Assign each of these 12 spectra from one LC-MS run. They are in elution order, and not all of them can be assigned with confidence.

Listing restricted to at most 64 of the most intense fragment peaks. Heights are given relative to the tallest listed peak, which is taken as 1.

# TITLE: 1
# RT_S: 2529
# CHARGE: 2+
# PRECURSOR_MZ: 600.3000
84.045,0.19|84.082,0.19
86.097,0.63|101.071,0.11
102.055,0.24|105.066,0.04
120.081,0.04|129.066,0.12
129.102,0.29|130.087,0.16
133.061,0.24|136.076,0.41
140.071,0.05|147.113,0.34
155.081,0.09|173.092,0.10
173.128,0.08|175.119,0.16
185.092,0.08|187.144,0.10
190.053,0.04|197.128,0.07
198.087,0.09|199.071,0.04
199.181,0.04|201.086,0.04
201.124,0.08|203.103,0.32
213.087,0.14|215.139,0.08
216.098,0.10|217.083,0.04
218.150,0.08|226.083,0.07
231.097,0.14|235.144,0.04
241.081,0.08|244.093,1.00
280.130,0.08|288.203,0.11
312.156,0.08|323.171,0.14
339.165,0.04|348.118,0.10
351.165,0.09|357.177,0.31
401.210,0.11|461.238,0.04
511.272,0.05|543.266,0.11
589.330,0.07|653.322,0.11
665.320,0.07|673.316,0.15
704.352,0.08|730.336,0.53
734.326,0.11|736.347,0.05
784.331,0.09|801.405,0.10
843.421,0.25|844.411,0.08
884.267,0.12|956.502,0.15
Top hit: N[Deamidated]QLLGPDENAK
Estimated confidence: low, 55%
Other candidates: NQ[Deamidated]LLGPDENAK (low, 45%)
Too few site-determining ions to place the modification firmly.
Peak identities for the first candidate:
Imm-E-H2O 84.045
Imm-K-NH3 84.082
Imm-L/I 86.097
Imm-Q 101.071
Imm-E 102.055
y1-H2O+ 129.102
y1-NH3+ 130.087
y1+ 147.113
internal GP 155.081
internal PD-CO 185.092
y2-NH3+ 201.124
internal PD 213.087
a2+ 216.098
y2+ 218.150
b2-H2O+ 226.083
b2+ 244.093
b3-H2O+ 339.165
b3+ 357.177
y4+ 461.238
y6+ 673.316
y7+ 730.336
y8+ 843.421
y9+ 956.502

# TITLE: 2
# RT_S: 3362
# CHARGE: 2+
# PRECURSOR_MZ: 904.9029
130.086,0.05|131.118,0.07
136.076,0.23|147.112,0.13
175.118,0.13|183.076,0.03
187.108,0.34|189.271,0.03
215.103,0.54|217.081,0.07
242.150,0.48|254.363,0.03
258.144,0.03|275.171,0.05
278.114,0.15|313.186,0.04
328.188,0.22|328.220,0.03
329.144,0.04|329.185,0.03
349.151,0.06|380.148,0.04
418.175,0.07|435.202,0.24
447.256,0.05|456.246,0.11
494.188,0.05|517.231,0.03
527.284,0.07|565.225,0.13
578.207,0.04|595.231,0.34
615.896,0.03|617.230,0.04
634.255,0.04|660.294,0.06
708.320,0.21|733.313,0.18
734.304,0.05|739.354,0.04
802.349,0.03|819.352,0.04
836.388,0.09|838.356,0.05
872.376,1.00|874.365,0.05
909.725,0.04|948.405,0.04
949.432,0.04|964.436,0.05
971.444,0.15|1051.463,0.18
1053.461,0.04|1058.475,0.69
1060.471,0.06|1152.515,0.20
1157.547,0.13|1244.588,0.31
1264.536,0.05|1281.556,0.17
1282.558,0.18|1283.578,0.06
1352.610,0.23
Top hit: DVLQAETSQQLC[Carbamidomethyl]C[Carbamidomethyl]QK at M+1
Estimated confidence: fairly high, 90%
Peak identities:
y1-NH3+ 130.086
y1+ 147.112
a2+ 187.108
b2+ 215.103
internal LQ 242.150
y2-NH3+ 258.144
y2+ 275.171
internal LQA 313.186
b3+ 328.188
internal QAE 329.144
y3-NH3+ 418.175
y3+ 435.202
b4+ 456.246
y8-H2O++ 517.231
b5+ 527.284
y4-NH3+ 578.207
y4+ 595.231
y5+ 708.320
b7-H2O+ 739.354
y6-NH3+ 819.352
y7+ 964.436
y8+ 1051.463
y9+ 1152.515
y10-NH3+ 1264.536
y10+ 1281.556
y10+ iso1 1282.558
y11+ 1352.610

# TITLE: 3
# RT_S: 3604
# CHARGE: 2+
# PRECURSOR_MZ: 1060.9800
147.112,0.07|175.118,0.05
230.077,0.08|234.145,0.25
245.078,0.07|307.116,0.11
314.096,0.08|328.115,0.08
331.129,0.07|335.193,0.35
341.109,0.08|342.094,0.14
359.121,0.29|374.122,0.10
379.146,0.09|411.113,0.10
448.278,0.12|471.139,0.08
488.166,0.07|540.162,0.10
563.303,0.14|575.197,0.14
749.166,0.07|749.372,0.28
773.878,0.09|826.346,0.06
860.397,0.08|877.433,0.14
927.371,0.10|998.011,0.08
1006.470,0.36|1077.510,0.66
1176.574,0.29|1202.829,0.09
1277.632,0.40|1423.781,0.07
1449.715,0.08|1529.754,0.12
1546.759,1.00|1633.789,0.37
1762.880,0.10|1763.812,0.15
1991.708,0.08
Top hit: NN[Deamidated]EESPTATVAEQGEDITSK
Estimated confidence: medium, 80%
Other candidates: N[Deamidated]NEESPTATVAEQGEDITSK (very low, 20%)
Too few site-determining ions to place the modification firmly.
Peak identities for the first candidate:
y1+ 147.112
b2+ 230.077
y2+ 234.145
internal N[Deamidated]E 245.078
a3+ 331.129
y3+ 335.193
b3-H2O+ 341.109
b3-NH3+ 342.094
b3+ 359.121
internal N[Deamidated]EE 374.122
y4+ 448.278
b4-NH3+ 471.139
b4+ 488.166
y5+ 563.303
b5+ 575.197
y7+ 749.372
y15++ 773.878
y8-NH3+ 860.397
y8+ 877.433
b9-H2O+ 927.371
y9+ 1006.470
y10+ 1077.510
y11+ 1176.574
y12+ 1277.632
y14+ 1449.715
y15-NH3+ 1529.754
y15+ 1546.759
y16+ 1633.789

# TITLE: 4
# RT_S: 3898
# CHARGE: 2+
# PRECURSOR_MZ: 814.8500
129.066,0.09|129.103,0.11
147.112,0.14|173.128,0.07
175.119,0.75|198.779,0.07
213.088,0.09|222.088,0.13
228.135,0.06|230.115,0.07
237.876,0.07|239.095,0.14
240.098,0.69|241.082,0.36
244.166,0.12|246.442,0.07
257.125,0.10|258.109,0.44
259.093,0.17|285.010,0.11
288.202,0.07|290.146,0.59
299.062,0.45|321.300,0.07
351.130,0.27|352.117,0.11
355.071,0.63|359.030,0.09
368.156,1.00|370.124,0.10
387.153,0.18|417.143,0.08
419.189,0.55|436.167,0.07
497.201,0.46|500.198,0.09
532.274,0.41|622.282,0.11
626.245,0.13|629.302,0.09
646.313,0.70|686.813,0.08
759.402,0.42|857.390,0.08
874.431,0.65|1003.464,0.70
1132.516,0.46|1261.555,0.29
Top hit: [Gln->pyro-Glu]-QQQEEEDLNLEDR
Estimated confidence: high, 99%
Peak identities:
y1+ 175.119
b2-H2O+ 222.088
internal LN 228.135
internal QE-CO 230.115
b2+ 240.098
internal EE-H2O 241.082
internal QQ 257.125
internal QE 258.109
internal EE 259.093
y2+ 290.146
b3-NH3+ 351.130
b3+ 368.156
internal QEE 387.153
y3+ 419.189
b4+ 497.201
y4+ 532.274
y10-H2O++ 622.282
b5+ 626.245
y5+ 646.313
y6+ 759.402
y7-NH3+ 857.390
y7+ 874.431
y8+ 1003.464
y9+ 1132.516
y10+ 1261.555

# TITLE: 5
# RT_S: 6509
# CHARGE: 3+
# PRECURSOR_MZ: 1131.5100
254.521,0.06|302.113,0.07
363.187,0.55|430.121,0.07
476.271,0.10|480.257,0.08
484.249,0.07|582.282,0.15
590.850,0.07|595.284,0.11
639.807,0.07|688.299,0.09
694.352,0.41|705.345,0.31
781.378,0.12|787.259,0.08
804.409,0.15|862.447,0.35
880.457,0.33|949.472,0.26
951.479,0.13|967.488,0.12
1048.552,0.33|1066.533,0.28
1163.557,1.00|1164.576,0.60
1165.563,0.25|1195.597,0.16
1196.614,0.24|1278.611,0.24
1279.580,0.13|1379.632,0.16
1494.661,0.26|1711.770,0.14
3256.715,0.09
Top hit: SVVGHDVSVSVETQGDDWDTDPDFVNDISEK at M+1
Estimated confidence: fairly high, 90%
Peak identities:
internal DW 302.113
y3+ 363.187
y4+ 476.271
b5+ 480.257
b10++ 484.249
y10++ 582.282
b6+ 595.284
internal PDFVND 688.299
b7+ 694.352
y6+ 705.345
b8+ 781.378
y7+ 804.409
b9-H2O+ 862.447
b9+ 880.457
b10-H2O+ 949.472
y8+ 951.479
b10+ 967.488
b11-H2O+ 1048.552
y10+ 1163.557
b12+ 1195.597
y12+ 1379.632
y13+ 1494.661
b17+ 1711.770

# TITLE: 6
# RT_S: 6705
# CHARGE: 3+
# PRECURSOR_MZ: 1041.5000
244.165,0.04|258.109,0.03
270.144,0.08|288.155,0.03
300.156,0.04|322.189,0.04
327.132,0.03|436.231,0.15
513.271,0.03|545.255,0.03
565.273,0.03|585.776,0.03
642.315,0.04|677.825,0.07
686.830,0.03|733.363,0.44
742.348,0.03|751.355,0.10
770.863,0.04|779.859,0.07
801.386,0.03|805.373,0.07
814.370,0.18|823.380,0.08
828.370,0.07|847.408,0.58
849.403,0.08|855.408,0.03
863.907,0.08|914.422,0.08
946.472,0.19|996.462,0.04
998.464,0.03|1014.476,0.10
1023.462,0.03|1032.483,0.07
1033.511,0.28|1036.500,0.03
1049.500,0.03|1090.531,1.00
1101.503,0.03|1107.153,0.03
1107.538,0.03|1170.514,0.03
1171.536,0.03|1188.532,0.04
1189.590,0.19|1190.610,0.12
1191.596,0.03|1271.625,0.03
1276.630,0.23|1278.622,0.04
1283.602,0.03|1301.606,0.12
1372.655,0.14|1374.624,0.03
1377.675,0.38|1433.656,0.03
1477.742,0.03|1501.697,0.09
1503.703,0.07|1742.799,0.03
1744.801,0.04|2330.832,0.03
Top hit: TEQGGAHFSVSSLAEGSVTSVGSVNPAENFR at M+1
Estimated confidence: fairly high, 90%
Peak identities:
internal EQ 258.109
internal SSL-H2O 270.144
internal SSL 288.155
y2+ 322.189
y3+ 436.231
y4+ 565.273
b13-H2O++ 642.315
b14-H2O++ 677.825
b14++ 686.830
y6+ 733.363
b15-H2O++ 742.348
b15++ 751.355
b16-H2O++ 770.863
b16++ 779.859
b17-H2O++ 814.370
b17++ 823.380
b8+ 828.370
y7+ 847.408
b18-H2O++ 863.907
b19-H2O++ 914.422
y8+ 946.472
b10-H2O+ 996.462
b10+ 1014.476
y9+ 1033.511
b22-NH3++ 1036.500
y10+ 1090.531
b11+ 1101.503
b12-H2O+ 1170.514
b12+ 1188.532
y11+ 1189.590
y12+ 1276.630
b13-H2O+ 1283.602
b13+ 1301.606
b14+ 1372.655
y13+ 1377.675
b15+ 1501.697
b18+ 1744.801

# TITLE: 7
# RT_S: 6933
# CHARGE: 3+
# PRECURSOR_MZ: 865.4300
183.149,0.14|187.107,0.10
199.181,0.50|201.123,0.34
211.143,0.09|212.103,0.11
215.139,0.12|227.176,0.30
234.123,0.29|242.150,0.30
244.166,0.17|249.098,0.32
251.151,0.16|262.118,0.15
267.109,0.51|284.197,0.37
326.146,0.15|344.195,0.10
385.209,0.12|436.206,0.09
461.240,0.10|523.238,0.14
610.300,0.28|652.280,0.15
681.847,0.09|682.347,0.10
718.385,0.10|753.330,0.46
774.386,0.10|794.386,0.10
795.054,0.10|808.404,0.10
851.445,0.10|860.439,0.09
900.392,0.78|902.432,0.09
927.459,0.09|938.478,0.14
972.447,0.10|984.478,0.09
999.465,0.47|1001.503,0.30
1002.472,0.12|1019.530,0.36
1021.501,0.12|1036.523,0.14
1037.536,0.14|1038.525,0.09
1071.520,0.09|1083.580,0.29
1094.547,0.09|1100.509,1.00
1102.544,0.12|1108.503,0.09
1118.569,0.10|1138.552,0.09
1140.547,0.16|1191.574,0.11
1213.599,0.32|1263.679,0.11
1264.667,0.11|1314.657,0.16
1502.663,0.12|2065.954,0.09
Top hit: EHPFVLQSVGGQTLTVFTESSSDK at M+1
Estimated confidence: fairly high, 85%
Other candidates: EHPFVLQSVGGQ[Deamidated]TLTVFTESSSDK (very low, 5%)
Either deamidation, or the instrument picked a heavier isotope.
Peak identities for the first candidate:
internal SV 187.107
internal TV 201.123
internal TL 215.139
internal LQ 242.150
b2-H2O+ 249.098
y5++ 262.118
b2+ 267.109
y4+ 436.206
y5+ 523.238
b5+ 610.300
y6+ 652.280
b13-H2O++ 681.847
b13-NH3++ 682.347
y7+ 753.330
b7+ 851.445
y8+ 900.392
b8+ 938.478
y9+ 999.465
b9-H2O+ 1019.530
b9+ 1037.536
y10+ 1100.509
y11+ 1213.599
y12+ 1314.657

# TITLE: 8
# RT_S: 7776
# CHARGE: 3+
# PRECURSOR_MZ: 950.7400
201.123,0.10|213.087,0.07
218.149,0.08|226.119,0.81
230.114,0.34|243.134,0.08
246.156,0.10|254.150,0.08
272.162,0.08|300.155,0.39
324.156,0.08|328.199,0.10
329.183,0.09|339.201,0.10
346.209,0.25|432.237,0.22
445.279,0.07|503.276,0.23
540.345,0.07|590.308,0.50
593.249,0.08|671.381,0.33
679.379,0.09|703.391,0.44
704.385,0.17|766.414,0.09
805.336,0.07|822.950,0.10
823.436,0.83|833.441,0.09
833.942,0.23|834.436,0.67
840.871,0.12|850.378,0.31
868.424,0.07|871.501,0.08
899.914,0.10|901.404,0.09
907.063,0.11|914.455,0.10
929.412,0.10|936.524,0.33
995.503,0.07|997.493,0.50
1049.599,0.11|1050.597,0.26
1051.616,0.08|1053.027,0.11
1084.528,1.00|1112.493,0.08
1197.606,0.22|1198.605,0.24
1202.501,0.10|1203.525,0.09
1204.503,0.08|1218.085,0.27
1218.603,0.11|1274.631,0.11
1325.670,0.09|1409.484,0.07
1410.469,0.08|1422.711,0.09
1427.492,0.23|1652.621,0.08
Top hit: TQTDFNDMEDDDPQISYMISAWAR at M+1
Estimated confidence: fairly high, 90%
Peak identities:
internal IS 201.123
b2-NH3+ 213.087
internal PQ 226.119
b2+ 230.114
y2+ 246.156
internal ISA-H2O 254.150
internal ISA 272.162
internal QIS 329.183
internal PQI 339.201
y3+ 432.237
y4+ 503.276
y5+ 590.308
b5+ 593.249
y6+ 703.391
y7+ 834.436
y8+ 997.493
y9+ 1084.528
y10+ 1197.606
y10+ iso1 1198.605
y20++ 1202.501
y11+ 1325.670
b12-H2O+ 1409.484
b12-NH3+ 1410.469
y12+ 1422.711
b12+ 1427.492
b14+ 1652.621

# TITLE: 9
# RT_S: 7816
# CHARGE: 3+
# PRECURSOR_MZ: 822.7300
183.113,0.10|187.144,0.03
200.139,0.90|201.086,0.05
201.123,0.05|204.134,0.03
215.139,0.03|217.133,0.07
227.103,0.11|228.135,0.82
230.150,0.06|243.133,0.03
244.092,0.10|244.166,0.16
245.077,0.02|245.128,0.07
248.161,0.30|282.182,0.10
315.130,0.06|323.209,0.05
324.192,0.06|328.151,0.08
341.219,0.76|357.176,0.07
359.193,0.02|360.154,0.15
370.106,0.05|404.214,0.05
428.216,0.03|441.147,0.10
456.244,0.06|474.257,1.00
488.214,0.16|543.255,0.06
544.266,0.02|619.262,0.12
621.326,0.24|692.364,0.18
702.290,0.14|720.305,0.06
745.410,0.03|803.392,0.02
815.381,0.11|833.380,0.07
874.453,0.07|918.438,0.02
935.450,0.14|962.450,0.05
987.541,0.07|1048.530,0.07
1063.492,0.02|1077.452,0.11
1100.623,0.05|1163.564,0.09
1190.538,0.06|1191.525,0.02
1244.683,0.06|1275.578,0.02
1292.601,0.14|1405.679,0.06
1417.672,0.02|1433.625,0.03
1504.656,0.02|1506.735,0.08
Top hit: NLIPFDQ[Deamidated]MTIEDLNEAFPETK
Estimated confidence: medium, 75%
Other candidates: NLIPFDQMTIEDLNEAFPETK at M+1 (very low, 25%)
Peak identities for the first candidate:
internal TI-CO 187.144
a2+ 200.139
internal EA 201.086
internal TI 215.139
internal PF-CO 217.133
internal PE 227.103
b2+ 228.135
y2-H2O+ 230.150
internal IE 243.133
internal NE 244.092
internal DQ[Deamidated] 245.077
internal PF 245.128
y2+ 248.161
internal NEA 315.130
b3-H2O+ 323.209
b3-NH3+ 324.192
internal PET 328.151
b3+ 341.219
internal LNE 357.176
y3-H2O+ 359.193
internal PFD 360.154
internal LNEA 428.216
y4-H2O+ 456.244
y4+ 474.257
y5+ 621.326
y6+ 692.364
y7-H2O+ 803.392
y8+ 935.450
y9+ 1048.530
y18++ 1063.492
y10+ 1163.564
y11-NH3+ 1275.578
y11+ 1292.601
y12+ 1405.679
y13+ 1506.735

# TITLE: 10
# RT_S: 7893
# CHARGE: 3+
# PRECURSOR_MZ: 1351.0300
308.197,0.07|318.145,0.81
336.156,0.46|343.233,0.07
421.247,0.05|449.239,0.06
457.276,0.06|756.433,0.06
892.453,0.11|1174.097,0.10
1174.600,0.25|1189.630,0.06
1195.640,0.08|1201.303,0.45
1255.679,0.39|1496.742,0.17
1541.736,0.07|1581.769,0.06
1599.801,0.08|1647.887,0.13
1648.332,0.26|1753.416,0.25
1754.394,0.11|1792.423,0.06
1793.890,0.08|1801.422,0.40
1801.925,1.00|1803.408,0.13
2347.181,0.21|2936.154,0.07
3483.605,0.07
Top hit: STFLPPLPTSVQN[Deamidated]LAHPPEVVLTDFQTLDGSQYNPVK
Estimated confidence: low, 50%
Other candidates: STFLPPLPTSVQ[Deamidated]NLAHPPEVVLTDFQTLDGSQYNPVK (very low, 30%)
Too few site-determining ions to place the modification firmly.
Peak identities for the first candidate:
internal LPP 308.197
b3-H2O+ 318.145
b3+ 336.156
y3+ 343.233
a4+ 421.247
b4+ 449.239
y4+ 457.276
b7+ 756.433
y8+ 892.453
y21++ 1174.097
y21++ iso1 1174.600
y13+ 1496.742
y29++ 1599.801
y30++ 1648.332
y32++ 1753.416
y21+ 2347.181

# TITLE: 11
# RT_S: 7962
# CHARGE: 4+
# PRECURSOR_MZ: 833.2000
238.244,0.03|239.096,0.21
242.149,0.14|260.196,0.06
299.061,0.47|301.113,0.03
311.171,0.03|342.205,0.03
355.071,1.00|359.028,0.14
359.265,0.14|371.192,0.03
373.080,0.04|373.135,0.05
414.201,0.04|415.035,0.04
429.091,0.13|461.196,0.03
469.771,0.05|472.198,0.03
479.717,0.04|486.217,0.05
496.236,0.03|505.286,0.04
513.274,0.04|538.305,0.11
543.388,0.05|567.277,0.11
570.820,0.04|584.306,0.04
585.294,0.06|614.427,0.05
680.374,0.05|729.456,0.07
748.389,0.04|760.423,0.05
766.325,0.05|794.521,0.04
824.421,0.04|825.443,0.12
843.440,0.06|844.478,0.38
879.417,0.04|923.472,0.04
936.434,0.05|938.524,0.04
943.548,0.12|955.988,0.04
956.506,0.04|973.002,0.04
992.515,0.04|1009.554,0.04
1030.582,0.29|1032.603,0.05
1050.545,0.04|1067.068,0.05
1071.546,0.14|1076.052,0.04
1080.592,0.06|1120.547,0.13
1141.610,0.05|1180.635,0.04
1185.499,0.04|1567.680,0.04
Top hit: VADNLAIQLAAVTEDKYEILQ[Deamidated]SVDDAAIVIK
Estimated confidence: low, 55%
Other candidates: VADNLAIQLAAVTEDKYEILQSVDDAAIVIK at M+1 (low, 45%)
Either deamidation, or the instrument picked a heavier isotope.
Peak identities for the first candidate:
internal AAV 242.149
y2+ 260.196
internal ADN 301.113
y3+ 359.265
internal DAAI 371.192
internal DDAA 373.135
internal ADNL 414.201
b5-NH3+ 496.236
b5+ 513.274
y5+ 543.388
b6-NH3+ 567.277
b6+ 584.306
y6+ 614.427
b7-NH3+ 680.374
y7+ 729.456
b8+ 825.443
y8+ 844.478
b9+ 938.524
y9+ 943.548
b18++ 973.002
b10+ 1009.554
y10+ 1030.582
y19-H2O++ 1067.068
y19++ 1076.052
b11+ 1080.592
y11-H2O+ 1141.610

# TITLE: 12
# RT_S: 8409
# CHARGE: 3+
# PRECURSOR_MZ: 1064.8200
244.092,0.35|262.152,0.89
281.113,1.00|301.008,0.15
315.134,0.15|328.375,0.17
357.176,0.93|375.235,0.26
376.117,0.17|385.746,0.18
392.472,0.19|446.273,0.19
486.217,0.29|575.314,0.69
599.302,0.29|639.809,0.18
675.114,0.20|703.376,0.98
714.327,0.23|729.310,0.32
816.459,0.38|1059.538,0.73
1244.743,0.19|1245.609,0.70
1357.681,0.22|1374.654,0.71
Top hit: IDQIEDLQDQLEDMMEDANEIQEALSR at M+1
Estimated confidence: fairly high, 85%
Peak identities:
internal DQ 244.092
y2+ 262.152
b3+ 357.176
y3+ 375.235
internal EDM 376.117
y4+ 446.273
internal DQIE 486.217
y5+ 575.314
b5+ 599.302
y6+ 703.376
b6+ 714.327
y7+ 816.459
y9+ 1059.538
y11+ 1245.609
y12+ 1374.654

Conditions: The sample derives from Homo sapiens. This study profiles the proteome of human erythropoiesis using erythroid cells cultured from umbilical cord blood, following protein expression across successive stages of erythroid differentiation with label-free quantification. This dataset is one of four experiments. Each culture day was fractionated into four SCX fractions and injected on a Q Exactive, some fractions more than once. Conditions of this sample: material: erythroid cells differentiated from umbilical cord blood; fraction: SCX fraction 1; method: label-free, Q Exactive. The proteins had been digested by trypsin. MS2 fragmentation method: HCD.